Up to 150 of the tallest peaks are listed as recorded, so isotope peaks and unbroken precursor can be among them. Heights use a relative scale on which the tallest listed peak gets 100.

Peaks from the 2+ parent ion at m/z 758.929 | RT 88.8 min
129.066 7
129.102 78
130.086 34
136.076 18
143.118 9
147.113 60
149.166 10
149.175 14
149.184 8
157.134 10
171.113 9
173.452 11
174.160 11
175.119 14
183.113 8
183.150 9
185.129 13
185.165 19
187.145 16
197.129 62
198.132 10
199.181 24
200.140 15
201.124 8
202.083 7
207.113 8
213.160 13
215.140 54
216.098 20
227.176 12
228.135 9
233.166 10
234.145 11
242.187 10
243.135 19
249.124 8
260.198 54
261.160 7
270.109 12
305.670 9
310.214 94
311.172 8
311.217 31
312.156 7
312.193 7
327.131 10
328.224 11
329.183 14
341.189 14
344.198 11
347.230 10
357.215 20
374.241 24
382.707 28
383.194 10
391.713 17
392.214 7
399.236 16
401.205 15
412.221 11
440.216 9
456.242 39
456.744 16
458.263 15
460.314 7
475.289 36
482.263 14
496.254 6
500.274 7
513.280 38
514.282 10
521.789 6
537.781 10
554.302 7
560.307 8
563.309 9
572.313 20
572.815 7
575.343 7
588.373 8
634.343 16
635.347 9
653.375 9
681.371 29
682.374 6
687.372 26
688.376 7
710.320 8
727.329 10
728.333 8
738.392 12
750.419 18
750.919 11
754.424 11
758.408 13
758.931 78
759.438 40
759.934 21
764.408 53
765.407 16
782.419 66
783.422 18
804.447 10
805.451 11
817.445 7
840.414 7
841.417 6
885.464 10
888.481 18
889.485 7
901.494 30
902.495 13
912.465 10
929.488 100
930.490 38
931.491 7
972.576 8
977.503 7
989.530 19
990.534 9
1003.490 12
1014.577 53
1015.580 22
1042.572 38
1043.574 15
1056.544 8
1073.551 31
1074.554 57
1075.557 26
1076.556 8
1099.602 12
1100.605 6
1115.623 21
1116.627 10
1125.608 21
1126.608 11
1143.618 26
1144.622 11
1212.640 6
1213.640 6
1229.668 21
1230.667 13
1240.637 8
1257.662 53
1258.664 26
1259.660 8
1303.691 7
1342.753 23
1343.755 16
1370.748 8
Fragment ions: {"147.11": "y1", "260.20": "y2", "374.24": "y3", "475.29": "y4", "588.37": "y5", "399.24": "b3", "513.28": "b4", "681.37": "b6", "341.19": "b6 2+", "782.42": "b7", "391.71": "b7 2+", "929.49": "b8", "1042.57": "b9", "521.79": "b9 2+", "1143.62": "b10", "572.31": "b10 2+", "1257.66": "b11", "1370.75": "b12", "129.10": "y1-H2O", "130.09": "y1-NH3", "242.19": "y2-H2O", "357.22": "y3-NH3", "458.26": "y4-NH3", "1229.67": "y11-H2O", "1342.75": "y12-H2O", "496.25": "b4-NH3", "764.41": "b7-H2O", "382.71": "b7-H2O 2+", "912.47": "b8-NH3", "456.24": "b8-H2O 2+", "1125.61": "b10-H2O", "563.31": "b10-H2O 2+", "1240.64": "b11-NH3", "653.38": "a6", "754.42": "a7", "901.49": "a8", "1014.58": "a9", "1115.62": "a10", "750.42": "p-NH3 2+", "758.93": "p 2+", "200.14": "internal NL-CO", "216.10": "internal TN", "228.14": "internal NL", "233.17": "internal FI-CO", "243.14": "internal IE", "249.12": "internal TF", "261.16": "internal FI", "311.17": "internal ITN-H2O", "329.18": "internal ITN", "392.21": "b7 2+ 13C", "456.74": "b8-H2O 2+ 13C", "514.28": "b4 13C", "572.82": "b10 2+ 13C", "682.37": "b6 13C", "750.92": "p-NH3 2+ 13C", "759.44": "p 2+ 13C", "759.93": "p 2+ 13C2", "765.41": "b7-H2O 13C", "783.42": "b7 13C", "902.50": "a8 13C", "930.49": "b8 13C", "931.49": "b8 13C2", "1015.58": "a9 13C", "1043.57": "b9 13C", "1116.63": "a10 13C", "1126.61": "b10-H2O 13C", "1144.62": "b10 13C", "1230.67": "y11-H2O 13C", "1258.66": "b11 13C", "1259.66": "b11 13C2", "1343.76": "y12-H2O 13C"}
First choice: RIENPATFITNLK [99%]
Modified residues: none
Formula: C68H113N19O20
Theoretical neutral mass: 1515.8409 Da
Protein match: Fic family protein (HMPREF0397_1493, D5RE58)
Order not shown by the fragments: R1-E3, P5-A6
Apparently also in the isolation window: ITLIPGDGIGTEISK [z=2] - b2 215.14, y2 234.15, b3 328.22, y3 347.23, y6 634.34, y8 804.45, y11 1073.55

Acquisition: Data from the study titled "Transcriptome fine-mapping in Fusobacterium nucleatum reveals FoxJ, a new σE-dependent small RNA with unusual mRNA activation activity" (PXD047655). Sample: Fusobacterium nucleatum subsp. nucleatum ATCC 23726. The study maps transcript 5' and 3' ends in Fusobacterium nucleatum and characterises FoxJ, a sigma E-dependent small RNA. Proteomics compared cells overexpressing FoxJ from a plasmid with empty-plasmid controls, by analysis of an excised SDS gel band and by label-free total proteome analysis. Sample details: strain: ATCC 23726; material: cells; genome: NZ_CP028109.1. Proteins were subjected to digestion with trypsin. These are HCD spectra acquired on Orbitrap Fusion.